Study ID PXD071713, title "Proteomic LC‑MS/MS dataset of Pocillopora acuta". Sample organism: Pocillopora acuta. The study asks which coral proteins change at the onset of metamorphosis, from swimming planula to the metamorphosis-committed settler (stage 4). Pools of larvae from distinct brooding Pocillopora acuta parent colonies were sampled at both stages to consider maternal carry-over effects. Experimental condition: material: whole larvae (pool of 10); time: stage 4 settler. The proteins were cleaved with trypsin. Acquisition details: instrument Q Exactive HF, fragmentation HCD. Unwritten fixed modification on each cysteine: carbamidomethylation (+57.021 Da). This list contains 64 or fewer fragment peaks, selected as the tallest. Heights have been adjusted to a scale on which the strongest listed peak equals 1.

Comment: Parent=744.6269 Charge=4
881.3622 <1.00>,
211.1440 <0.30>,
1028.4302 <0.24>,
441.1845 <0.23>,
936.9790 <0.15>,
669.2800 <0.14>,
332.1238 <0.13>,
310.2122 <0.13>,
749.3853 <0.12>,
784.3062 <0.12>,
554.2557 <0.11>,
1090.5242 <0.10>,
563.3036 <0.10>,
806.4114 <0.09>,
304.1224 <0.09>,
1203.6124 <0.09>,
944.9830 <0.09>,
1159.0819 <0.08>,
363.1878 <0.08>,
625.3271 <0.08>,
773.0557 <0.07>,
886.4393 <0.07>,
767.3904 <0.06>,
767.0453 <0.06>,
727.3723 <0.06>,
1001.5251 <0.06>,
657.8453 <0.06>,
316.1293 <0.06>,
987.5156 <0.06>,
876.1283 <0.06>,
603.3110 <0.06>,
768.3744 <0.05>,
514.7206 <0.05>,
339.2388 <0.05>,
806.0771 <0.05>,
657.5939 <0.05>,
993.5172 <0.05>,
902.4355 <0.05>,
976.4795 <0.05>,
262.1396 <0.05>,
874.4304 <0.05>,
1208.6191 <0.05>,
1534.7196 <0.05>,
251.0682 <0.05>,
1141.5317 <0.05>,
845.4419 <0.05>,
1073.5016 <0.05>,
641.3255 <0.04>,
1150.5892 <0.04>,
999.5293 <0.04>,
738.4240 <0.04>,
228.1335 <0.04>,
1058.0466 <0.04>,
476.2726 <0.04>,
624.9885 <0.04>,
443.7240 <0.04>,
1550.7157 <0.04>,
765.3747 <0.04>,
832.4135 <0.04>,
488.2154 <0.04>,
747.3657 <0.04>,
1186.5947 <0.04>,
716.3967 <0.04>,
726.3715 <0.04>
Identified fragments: {"y2": 262.1396, "y3": 363.1878, "y4": 476.2726, "y5": 563.3036, "y6": 749.3853, "y7": 886.4393, "y7++": 443.7240, "y8": 999.5293, "y13": 1534.7196, "y16++": 936.9790, "y16+++": 624.9885, "y17++": 993.5172, "y18++": 1058.0466, "y19++": 1159.0819, "y19+++": 773.0557, "y20++": 1208.6191, "y20+++": 806.0771, "y22+++": 876.1283, "b3-H2O": 332.1238, "b6-H2O": 641.3255, "int PLV": 310.2122, "int PLK": 339.2388, "y16+++ 13C": 625.3271, "y20+++ 13C": 806.4114}
Candidate sequences:
1) DSFPLVW(ox)ELPLKGDSFELHWSITDK (high)
Modified residues: oxidation on W7
Formula: C140H203N31O41
Bond coverage: 14 of 24
Precursor neutral mass: 2974.478 Da